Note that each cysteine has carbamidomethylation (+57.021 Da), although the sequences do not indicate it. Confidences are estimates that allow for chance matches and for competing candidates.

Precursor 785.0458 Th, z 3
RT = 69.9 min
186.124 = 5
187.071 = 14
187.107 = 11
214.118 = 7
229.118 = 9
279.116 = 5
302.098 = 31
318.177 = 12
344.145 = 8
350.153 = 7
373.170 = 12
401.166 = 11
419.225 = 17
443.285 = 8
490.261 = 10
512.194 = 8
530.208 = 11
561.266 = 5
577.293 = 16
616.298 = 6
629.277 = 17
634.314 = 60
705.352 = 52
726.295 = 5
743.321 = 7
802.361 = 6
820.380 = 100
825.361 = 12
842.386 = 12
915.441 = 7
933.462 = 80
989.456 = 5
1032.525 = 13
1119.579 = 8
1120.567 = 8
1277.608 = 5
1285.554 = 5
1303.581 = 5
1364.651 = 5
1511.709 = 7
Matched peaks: 186.124 [int. VN-CO] | 187.071 [b2] | 187.107 [int. SV] | 214.118 [int. VN] | 229.118 [int. VE] | 302.098 [b3] | 318.177 [y3] | 344.145 [int. EDV] | 373.170 [a4] | 401.166 [b4] | 419.225 [y4] | 490.261 [y5] | 512.194 [b5-H2O] | 530.208 [b5] | 577.293 [y6] | 616.298 [y7-H2O] | 629.277 [b6] | 634.314 [y7] | 705.352 [y8] | 726.295 [b7-NH3] | 743.321 [b7] | 802.361 [y9-H2O] | 820.380 [y9] | 825.361 [b8-NH3] | 842.386 [b8] | 933.462 [y10] | 989.456 [b9] | 1032.525 [y11] | 1303.581 [b13-H2O] | 1364.651 [y15]
Candidate sequences: {"GEDVEVNVFSGTSVLDAGSATGNK": 0.99}
Mods: none
Molecular formula: C98H157N27O40
Precursor mass error: +3.2 ppm
Explained intensity: 90%
Cleavages seen: 17 of 23
Organism: Sordaria macrospora
Precursor neutral mass: 2352.116 Da

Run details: The specimen is from Sordaria macrospora. Experimental condition: strain: R19027 (wild type); genotype: wild type; genome: PRJNA391581; material: mycelium; time: 7 days; medium: BMM liquid medium; method: trypsin digestion, pH 8. Cleavage enzyme: trypsin.